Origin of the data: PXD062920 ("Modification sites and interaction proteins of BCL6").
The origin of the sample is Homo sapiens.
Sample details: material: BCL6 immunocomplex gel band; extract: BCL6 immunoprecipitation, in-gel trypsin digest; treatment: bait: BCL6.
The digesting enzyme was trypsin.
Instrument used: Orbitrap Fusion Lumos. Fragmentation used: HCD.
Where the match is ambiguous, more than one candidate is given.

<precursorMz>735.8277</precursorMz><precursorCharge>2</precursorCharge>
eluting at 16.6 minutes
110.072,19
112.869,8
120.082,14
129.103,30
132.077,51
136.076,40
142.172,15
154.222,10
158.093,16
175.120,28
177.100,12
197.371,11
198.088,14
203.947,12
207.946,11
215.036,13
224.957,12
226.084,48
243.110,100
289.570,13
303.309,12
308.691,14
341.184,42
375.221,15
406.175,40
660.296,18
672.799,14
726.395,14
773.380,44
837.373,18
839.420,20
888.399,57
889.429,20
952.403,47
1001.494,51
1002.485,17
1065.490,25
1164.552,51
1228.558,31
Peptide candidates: {"NQYIDLM[Oxidation]NQC[Carbamidomethyl]R": 0.99}
Modifications: oxidation on M7 and carbamidomethylation on C10; Calculated mass: 1469.6391 Da; Precursor error: +1.2 ppm; Share of listed intensity explained: 60%; Bonds covered: 5 of 10; From protein: Protein FAM91A1 (FAM91A1, Q658Y4); Species: Homo sapiens; Order not fixed by the main ion series: N1-Q2, L6-C10
Marked peaks:
  136.076 immonium Y
  158.093 y1-NH3
  175.120 y1
  226.084 b2-NH3
  243.110 b2
  406.175 b3
  660.296 y5-CH4SO
  773.380 y6-CH4SO
  837.373 y6
  888.399 y7-CH4SO
  952.403 y7
  1001.494 y8-CH4SO
  1065.490 y8
  1164.552 y9-CH4SO
  1228.558 y9